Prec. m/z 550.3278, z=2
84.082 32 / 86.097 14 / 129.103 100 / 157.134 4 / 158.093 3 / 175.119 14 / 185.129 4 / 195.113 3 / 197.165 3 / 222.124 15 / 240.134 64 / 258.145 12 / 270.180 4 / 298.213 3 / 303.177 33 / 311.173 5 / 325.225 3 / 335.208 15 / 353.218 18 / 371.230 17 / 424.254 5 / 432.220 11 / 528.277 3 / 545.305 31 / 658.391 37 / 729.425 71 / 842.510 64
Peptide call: EKIALLEQR
ID confidence: 50%
Not ruled out: EKLALLEQR (prob. 50%)
Identified fragments (first sequence): 175.119 y1, 303.177 y2, 432.220 y3, 545.305 y4, 658.391 y5, 729.425 y6, 842.510 y7, 258.145 b2, 371.230 b3, 158.093 y1-NH3, 528.277 y4-NH3, 240.134 b2-H2O, 353.218 b3-H2O, 424.254 b4-H2O, 157.134 int. IA-CO, 185.129 int. IA, 298.213 int. IAL, 84.082 imm. K-NH3, 86.097 imm. L/I

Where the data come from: The peptides result from digestion with trypsin. Dissociation method: HCD.